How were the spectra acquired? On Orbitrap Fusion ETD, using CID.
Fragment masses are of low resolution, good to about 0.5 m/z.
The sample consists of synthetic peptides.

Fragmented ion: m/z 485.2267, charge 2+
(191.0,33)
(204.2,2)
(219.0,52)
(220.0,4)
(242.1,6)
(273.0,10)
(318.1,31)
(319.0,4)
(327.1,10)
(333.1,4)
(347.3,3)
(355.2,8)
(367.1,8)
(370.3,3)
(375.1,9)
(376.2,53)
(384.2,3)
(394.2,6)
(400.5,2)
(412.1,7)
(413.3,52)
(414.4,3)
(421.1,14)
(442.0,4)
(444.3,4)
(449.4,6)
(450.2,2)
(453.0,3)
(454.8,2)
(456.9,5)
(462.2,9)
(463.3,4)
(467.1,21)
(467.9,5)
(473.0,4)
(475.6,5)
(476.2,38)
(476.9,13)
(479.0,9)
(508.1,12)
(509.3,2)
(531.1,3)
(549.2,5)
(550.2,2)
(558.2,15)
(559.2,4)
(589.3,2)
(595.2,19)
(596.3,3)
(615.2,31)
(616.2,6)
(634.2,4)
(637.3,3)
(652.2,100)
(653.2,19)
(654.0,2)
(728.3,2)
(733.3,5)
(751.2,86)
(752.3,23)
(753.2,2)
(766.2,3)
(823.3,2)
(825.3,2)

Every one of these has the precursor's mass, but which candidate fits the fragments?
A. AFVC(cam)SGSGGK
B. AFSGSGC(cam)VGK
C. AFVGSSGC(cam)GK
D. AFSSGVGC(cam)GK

Option C.

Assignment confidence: 99%
Peak assignments: 191.0 a2, 204.2 y2, 219.0 b2, 318.1 b3, 367.1 y8-H2O^2+, 375.1 b4, 376.2 y8^2+, 421.1 y4, 462.2 b5, 476.2 prec-H2O^2+, 508.1 y5, 509.3 y5 isotope, 531.1 b6-H2O, 549.2 b6, 550.2 b6 isotope, 595.2 y6, 596.3 y6 isotope, 634.2 y7-H2O, 652.2 y7, 653.2 y7 isotope, 733.3 y8-H2O, 751.2 y8, 752.3 y8 isotope, 766.2 b8, 823.3 b9